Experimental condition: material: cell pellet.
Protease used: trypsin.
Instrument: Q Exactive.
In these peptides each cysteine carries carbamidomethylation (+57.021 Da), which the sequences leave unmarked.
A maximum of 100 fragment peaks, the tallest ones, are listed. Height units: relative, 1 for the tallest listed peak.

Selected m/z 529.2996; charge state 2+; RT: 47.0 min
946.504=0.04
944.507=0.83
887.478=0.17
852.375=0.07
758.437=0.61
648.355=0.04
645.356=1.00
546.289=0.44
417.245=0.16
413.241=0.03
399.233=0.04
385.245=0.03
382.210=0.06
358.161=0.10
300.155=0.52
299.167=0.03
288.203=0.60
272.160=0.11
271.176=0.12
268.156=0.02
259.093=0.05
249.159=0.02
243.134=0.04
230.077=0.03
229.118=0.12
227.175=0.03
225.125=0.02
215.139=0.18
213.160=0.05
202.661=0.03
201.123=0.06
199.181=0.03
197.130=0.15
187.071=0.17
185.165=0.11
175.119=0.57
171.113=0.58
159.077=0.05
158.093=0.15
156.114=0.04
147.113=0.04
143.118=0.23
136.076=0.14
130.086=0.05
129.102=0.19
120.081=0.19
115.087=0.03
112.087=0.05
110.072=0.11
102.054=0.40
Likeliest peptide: EILGVEELR [0.90]
Mods: none
Formula: C46H80N12O16
Precursor mass error: +2.9 ppm
Share of listed intensity explained: 56%
Bonds covered: 6 of 8
Residues whose order the peaks leave open: E1-I2, L3-G4
Interpreted peaks: 175.12 [y1]; 288.20 [y2]; 417.25 [y3]; 546.29 [y4]; 645.36 [y5]; 243.13 [b2]; 413.24 [b4]; 158.09 [y1-NH3]; 271.18 [y2-NH3]; 399.23 [y3-H2O]; 225.13 [b2-H2O]; 102.05 [a1]; 215.14 [a2]; 385.25 [a4]; 143.12 [internal LG-CO]; 171.11 [internal LG]; 199.18 [internal IL-CO]; 201.12 [internal VE-CO]; 227.18 [internal IL]; 229.12 [internal VE]; 259.09 [internal EE]; 358.16 [internal VEE]; 112.09 [immonium R-NH3]